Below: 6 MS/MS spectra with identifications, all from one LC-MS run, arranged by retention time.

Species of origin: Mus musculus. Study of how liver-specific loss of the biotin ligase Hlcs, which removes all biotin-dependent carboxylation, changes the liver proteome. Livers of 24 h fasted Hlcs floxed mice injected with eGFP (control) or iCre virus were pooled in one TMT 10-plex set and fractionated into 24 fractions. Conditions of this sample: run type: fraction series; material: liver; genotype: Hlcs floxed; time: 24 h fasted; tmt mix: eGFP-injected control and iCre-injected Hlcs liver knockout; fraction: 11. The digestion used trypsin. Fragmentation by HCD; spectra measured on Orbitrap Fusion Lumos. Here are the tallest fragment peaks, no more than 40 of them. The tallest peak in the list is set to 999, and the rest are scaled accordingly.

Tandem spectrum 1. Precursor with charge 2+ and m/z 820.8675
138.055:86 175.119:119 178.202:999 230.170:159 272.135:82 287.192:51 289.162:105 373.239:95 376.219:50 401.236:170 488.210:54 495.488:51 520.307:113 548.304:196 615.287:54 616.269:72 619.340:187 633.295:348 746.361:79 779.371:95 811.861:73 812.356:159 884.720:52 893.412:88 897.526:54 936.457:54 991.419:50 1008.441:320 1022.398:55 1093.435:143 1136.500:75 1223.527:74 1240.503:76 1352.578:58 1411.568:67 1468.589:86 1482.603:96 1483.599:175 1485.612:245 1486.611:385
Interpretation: [TMT6plex]-GNFAC[Carbamidomethyl]NDQSENR
Reliability: confident, 99%
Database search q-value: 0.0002
Order not shown by the fragments: none
Labelled peaks: y1 at 175.119, whole tag at 230.170, y2-NH3 at 272.135, b1 at 287.192, y2 at 289.162, a2 at 373.239, b2 at 401.236, y4-NH3 at 488.210, a3 at 520.307, b3 at 548.304, y5-H2O at 615.287, y5-NH3 at 616.269, b4 at 619.340, y5 at 633.295, b5 at 779.371, prec-H2O(2+) at 811.861, prec-NH3(2+) at 812.356, b6 at 893.412, b7-NH3 at 991.419, b7 at 1008.441, y8 at 1022.398, y9 at 1093.435, b8 at 1136.500, b9 at 1223.527, y10 at 1240.503, b10 at 1352.578

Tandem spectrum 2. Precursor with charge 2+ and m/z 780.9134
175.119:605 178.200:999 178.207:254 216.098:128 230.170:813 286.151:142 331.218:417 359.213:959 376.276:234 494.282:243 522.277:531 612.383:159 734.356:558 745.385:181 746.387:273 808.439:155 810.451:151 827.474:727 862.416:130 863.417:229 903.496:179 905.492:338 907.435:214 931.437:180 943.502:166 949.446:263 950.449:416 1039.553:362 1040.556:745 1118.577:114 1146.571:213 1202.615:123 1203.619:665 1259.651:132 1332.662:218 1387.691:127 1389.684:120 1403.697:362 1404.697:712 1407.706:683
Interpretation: [TMT6plex]-EYPDQSPVLQR
Reliability: confident, 99%
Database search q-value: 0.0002
Order not shown by the fragments: P3-D4, P7-Q10
Labelled peaks: y1 at 175.119, whole tag at 230.170, y2-NH3 at 286.151, a1 at 331.218, b1 at 359.213, a2 at 494.282, b2 at 522.277, y5 at 612.383, b4 at 734.356, y7-NH3 at 810.451, y7 at 827.474, b5 at 862.416, b6-H2O at 931.437, b6 at 949.446, y9 at 1039.553, y10 at 1202.615

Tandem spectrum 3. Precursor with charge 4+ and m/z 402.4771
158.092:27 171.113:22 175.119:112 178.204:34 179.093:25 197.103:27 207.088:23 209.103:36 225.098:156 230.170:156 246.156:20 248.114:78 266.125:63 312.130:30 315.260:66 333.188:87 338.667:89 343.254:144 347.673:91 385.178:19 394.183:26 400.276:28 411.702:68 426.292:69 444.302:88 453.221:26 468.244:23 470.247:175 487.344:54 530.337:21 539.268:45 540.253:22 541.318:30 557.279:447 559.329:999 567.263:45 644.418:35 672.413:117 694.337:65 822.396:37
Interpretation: [TMT6plex]-LTDLLGAHSHSAR
Reliability: confident, 99%
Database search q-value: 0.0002
Order not shown by the fragments: G6-A7
Labelled peaks: y1-NH3 at 158.092, int. LG at 171.113, y1 at 175.119, int. HS-CO at 197.103, int. HS-H2O at 207.088, int. AH at 209.103, int. HS at 225.098, whole tag at 230.170, y2 at 246.156, int. GAH at 266.125, int. SHS at 312.130, a1 at 315.260, y3 at 333.188, y6-H2O(2+) at 338.667, b1 at 343.254, y6(2+) at 347.673, y8(2+) at 411.702, b2-H2O at 426.292, b2 at 444.302, y4-NH3 at 453.221, y9(2+) at 468.244, y4 at 470.247, y5-H2O at 539.268, y5-NH3 at 540.253, b3-H2O at 541.318, y5 at 557.279, b3 at 559.329, a4 at 644.418, b4 at 672.413, y6 at 694.337, y8 at 822.396

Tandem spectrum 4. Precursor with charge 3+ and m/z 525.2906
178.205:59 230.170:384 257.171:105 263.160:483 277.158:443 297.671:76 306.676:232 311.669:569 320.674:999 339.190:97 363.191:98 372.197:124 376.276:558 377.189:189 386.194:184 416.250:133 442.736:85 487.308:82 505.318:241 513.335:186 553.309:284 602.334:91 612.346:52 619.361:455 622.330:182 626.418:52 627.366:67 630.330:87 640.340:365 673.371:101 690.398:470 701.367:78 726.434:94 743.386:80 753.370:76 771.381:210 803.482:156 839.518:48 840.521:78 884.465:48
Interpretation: [TMT6plex]-WHSMLANEK[TMT6plex]
Reliability: confident, 99%
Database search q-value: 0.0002
Order not shown by the fragments: none
Labelled peaks: whole tag at 230.170, b2(2+) at 277.158, b3-H2O(2+) at 311.669, b3(2+) at 320.674, y1 at 376.276, b4-H2O(2+) at 377.189, b4(2+) at 386.194, b1 at 416.250, b5(2+) at 442.736, y2-H2O at 487.308, y2 at 505.318, b2 at 553.309, y3-NH3 at 602.334, a3 at 612.346, y3 at 619.361, b3-H2O at 622.330, b3 at 640.340, y4-NH3 at 673.371, y4 at 690.398, a4 at 743.386, b4-H2O at 753.370, b4 at 771.381, y5 at 803.482, b5 at 884.465

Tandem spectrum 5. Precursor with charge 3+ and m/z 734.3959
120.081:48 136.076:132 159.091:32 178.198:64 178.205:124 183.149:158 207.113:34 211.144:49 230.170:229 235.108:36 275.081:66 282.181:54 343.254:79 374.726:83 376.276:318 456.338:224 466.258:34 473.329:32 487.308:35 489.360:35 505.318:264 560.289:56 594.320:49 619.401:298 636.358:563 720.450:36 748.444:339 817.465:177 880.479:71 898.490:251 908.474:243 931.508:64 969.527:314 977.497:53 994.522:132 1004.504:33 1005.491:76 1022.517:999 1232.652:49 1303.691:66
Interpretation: [TMT6plex]-LLYEC[Carbamidomethyl]NPIAYVMEK[TMT6plex]
Reliability: confident, 99%
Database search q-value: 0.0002
Order not shown by the fragments: P7-I8, Y10-V11
Labelled peaks: Imm-Y at 136.076, int. PI-CO at 183.149, int. AY-CO at 207.113, int. PI at 211.144, whole tag at 230.170, int. AY at 235.108, int. C[Carbamidomethyl]N at 275.081, int. PIA at 282.181, b1 at 343.254, y1 at 376.276, b2 at 456.338, y2-H2O at 487.308, y2 at 505.318, b3 at 619.401, y3 at 636.358, a4 at 720.450, b4 at 748.444, y5-H2O at 880.479, y5 at 898.490, b5 at 908.474, y6 at 969.527, a6 at 994.522, b6-H2O at 1004.504, b6-NH3 at 1005.491, b6 at 1022.517, b8 at 1232.652, b9 at 1303.691

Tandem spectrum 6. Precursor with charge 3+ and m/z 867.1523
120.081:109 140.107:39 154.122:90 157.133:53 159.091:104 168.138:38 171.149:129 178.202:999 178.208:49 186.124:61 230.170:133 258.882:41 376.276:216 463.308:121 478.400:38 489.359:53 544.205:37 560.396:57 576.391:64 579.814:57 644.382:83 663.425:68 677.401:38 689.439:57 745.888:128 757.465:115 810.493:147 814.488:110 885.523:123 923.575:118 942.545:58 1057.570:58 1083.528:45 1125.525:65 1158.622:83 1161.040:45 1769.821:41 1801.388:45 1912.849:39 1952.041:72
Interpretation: [TMT6plex]-VVDTLGAGDTFNASVIFSLSK[TMT6plex]
Reliability: confident, 99%
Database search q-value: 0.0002
Order not shown by the fragments: V1-T4, F11-V15
Labelled peaks: Imm-F at 120.081, whole tag at 230.170, y1 at 376.276, y2 at 463.308, y3 at 576.391, b4 at 644.382, y4 at 663.425, b5 at 757.465, y5 at 810.493, b6 at 814.488, b7 at 885.523, y6 at 923.575, b8 at 942.545, b9 at 1057.570, b10 at 1158.622